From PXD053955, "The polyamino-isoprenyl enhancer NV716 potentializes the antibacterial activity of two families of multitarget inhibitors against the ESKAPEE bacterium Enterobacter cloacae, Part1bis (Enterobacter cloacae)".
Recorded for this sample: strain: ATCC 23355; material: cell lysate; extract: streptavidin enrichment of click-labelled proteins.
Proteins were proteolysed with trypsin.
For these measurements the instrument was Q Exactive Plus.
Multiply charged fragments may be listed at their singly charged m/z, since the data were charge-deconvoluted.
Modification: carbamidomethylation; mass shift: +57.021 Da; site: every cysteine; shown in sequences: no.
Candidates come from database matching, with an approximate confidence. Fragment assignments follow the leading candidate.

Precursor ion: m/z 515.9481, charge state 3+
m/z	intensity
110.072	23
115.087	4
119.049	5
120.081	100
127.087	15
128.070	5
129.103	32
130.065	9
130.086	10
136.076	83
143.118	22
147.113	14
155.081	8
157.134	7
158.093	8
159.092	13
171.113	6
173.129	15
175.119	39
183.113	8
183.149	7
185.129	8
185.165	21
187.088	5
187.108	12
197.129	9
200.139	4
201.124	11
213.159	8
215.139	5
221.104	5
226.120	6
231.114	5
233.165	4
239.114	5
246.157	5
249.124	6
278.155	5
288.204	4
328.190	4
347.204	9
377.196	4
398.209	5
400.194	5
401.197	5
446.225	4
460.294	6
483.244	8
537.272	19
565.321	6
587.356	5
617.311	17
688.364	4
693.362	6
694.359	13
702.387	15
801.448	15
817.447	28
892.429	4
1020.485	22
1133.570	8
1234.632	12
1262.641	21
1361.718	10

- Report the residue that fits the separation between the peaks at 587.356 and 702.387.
  Peak-to-peak difference 115.031; matches aspartate (D), residue mass 115.027.

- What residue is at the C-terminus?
  R (arginine).

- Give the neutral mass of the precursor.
  Computed: 1544.822 Da. Method: (m/z − 1.00728) × 3.

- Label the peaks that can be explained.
  175.119 = y(1) | 246.157 = y(2) | 587.356 = y(5) | 702.387 = y(6) | 801.448 = y(7) | 1262.641 = y(11) | 688.364 = y(12)²⁺ | 171.113 = b(2) | 158.093 = y(1)-NH3 | 143.118 = a(2)

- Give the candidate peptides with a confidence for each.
  GLISMDKVDEIVAR (confidence 99%)

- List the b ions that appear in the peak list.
  b2.

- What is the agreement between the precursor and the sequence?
  Calculated m/z: 515.9484; error: -0.5 ppm.

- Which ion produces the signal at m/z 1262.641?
  m/z 1262.641 is due to y(11), that is, the last 11 residues (SMDKVDEIVAR), charge 1+.

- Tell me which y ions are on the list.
  y1, y2, y5, y6, y7, y11 and y12.